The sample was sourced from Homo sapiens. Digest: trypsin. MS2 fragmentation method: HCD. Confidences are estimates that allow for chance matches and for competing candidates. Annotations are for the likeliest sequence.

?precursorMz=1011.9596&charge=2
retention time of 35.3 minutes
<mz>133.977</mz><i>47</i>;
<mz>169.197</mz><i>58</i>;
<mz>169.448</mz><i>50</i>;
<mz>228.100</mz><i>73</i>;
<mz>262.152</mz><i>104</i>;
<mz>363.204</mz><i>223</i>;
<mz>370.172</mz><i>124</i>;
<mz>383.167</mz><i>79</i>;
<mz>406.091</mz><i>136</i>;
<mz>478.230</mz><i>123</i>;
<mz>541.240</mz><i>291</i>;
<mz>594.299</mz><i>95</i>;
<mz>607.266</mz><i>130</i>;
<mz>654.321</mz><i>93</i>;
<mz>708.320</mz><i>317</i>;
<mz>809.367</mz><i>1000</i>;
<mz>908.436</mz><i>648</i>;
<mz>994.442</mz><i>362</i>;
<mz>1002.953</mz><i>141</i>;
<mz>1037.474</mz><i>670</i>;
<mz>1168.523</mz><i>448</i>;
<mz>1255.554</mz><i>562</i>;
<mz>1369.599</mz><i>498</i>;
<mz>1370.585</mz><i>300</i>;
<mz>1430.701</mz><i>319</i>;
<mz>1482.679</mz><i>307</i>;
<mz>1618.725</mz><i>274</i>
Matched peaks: {"y7": 809.37, "y9": 1037.47, "y8": 908.44, "y11": 1255.55, "y12": 1369.60, "y10": 1168.52, "y6": 708.32, "y13": 1482.68, "b6": 541.24, "y14-NH3": 1618.73, "y3": 363.20, "p-H2O²⁺": 1002.95, "y5": 607.27, "b5-H2O": 370.17, "y4": 478.23, "y2": 262.15, "b7": 654.32, "int. SAAH(ox)": 383.17, "b3-H2O": 228.10}
Candidate peptides:
* GTSAAH(ox)LNSMEVTTEDTSR (0.99)
Precursor mass error: +4.3 ppm
Source protein: Uncharacterized protein C11orf24 (C11orf24, Q96F05)
Neutral mass: 2021.905 Da
Order taken from the database: G1-H6, S18-R19